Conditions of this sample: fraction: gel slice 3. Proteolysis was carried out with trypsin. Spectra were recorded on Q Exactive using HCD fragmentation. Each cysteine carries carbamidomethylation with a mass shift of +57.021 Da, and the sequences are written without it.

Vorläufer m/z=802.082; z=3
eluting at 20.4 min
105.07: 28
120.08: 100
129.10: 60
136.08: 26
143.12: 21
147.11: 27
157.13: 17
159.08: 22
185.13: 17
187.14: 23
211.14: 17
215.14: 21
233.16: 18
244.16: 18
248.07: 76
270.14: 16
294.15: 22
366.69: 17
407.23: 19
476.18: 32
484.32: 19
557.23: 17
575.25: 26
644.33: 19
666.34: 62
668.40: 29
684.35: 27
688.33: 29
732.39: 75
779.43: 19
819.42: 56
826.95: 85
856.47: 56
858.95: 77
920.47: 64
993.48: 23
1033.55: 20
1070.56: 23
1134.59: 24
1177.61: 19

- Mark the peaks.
  147.11	y1 +K
294.15	y2 +M(ox)
407.23	y3 +L
732.39	y6 +PDL
366.69	y6^2
819.42	y7 +S
920.47	y8 +T
1033.55	y9 +I
1134.59	y10 +T
858.95	y16^2
248.07	b2 +SC
476.18	b4 +LD
575.25	b5 +V
688.33	b6 +L
129.10	y1-H2O
668.40	y6-CH4SO
856.47	y8-CH4SO
826.95	y16-CH4SO^2
1070.56	y20-NH3^2
557.23	b5-H2O
187.14	int IT-CO
211.14	int LP
215.14	int IT

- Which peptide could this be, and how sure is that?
  SCLDVLPPSTSITITSPDLLM(ox)K
Conf.: 0.99

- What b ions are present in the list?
  b2, b4, b5 and b6.

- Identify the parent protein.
  Bifunctional protein argC, mitochondrial (argC, Q54M18, Dictyostelium discoideum), residues 316 to 337.